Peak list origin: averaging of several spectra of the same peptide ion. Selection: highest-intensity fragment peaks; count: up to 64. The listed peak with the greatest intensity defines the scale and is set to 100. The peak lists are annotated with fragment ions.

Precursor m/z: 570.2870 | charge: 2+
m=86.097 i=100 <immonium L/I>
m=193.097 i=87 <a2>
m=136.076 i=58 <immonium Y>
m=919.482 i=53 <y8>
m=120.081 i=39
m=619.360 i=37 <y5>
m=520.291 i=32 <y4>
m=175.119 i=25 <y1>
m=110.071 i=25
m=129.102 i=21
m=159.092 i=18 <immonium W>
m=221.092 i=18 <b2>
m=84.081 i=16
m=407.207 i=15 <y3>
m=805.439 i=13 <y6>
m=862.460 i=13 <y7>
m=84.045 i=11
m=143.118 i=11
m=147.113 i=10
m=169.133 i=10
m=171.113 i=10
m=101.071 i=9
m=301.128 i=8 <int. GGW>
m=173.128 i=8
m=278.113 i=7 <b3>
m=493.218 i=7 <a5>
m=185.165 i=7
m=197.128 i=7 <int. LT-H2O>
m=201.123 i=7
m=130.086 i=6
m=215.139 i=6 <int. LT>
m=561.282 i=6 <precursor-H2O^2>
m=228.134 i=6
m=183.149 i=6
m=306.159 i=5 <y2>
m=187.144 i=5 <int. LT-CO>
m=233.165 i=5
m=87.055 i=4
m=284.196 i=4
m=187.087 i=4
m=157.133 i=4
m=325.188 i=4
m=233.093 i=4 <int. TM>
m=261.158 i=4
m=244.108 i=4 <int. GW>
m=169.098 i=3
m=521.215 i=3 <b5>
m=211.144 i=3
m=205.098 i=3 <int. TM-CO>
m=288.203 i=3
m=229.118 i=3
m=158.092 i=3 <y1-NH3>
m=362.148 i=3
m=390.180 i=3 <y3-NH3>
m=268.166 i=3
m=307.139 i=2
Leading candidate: GYGGWVLTMR [firm]
Mods: none | Theoretical neutral mass: 1138.5593 Da | Matched intensity: 68% | Bond coverage: 8 of 9 | Protein: Phosphatidylglycerophosphatase C (pgpC, P0AD42) | Order not fixed by the main ion series: G1-Y2

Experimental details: The sample originates from Escherichia coli. The fragments were produced by HCD.